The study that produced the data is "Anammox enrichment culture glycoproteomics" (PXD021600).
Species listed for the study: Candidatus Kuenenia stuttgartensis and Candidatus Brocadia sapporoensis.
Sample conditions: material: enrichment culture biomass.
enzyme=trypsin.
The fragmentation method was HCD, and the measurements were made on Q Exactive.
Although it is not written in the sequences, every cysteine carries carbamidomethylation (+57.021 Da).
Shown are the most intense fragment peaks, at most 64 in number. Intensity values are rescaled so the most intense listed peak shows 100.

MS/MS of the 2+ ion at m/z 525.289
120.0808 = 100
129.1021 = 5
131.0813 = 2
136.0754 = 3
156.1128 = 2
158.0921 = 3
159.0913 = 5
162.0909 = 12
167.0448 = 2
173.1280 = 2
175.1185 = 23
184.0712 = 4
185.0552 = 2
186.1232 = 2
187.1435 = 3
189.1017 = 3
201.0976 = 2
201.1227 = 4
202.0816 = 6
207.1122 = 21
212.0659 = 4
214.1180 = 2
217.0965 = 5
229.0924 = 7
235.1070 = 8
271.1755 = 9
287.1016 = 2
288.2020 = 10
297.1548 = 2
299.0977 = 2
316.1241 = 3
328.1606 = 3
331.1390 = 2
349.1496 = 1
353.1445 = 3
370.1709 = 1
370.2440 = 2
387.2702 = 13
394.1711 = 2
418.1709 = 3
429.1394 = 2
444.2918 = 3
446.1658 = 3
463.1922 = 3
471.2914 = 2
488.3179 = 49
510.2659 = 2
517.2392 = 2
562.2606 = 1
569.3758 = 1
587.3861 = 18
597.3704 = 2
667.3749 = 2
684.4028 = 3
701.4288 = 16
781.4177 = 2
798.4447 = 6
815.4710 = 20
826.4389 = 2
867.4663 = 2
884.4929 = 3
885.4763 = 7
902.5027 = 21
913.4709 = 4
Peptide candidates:
1) FSNNVTVIR [firm]
Modified residues: none
Monoisotopic mass: 1048.5665 Da
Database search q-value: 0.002
Specificity: one end was not made by the enzyme
Order not fixed by the main ion series: none
Fragment annotation: 120.0808 imm. F, 158.0921 y1-NH3, 173.1280 int. VT-CO, 175.1185 y1, 184.0712 int. SN-H2O, 186.1232 int. NV-CO, 201.0976 int. NN-CO, 201.1227 int. VT, 202.0816 int. SN, 207.1122 a2, 214.1180 int. NV, 217.0965 b2-H2O, 229.0924 int. NN, 235.1070 b2, 271.1755 y2-NH3, 288.2020 y2, 316.1241 int. SNN, 328.1606 int. NNV, 331.1390 b3-H2O, 349.1496 b3, 370.2440 y3-NH3, 387.2702 y3, 446.1658 b4-NH3, 463.1922 b4, 471.2914 y4-NH3, 488.3179 y4, 562.2606 b5, 569.3758 y5-H2O, 587.3861 y5, 684.4028 y6-NH3, 701.4288 y6, 798.4447 y7-NH3, 815.4710 y7, 884.4929 y8-H2O, 885.4763 y8-NH3, 902.5027 y8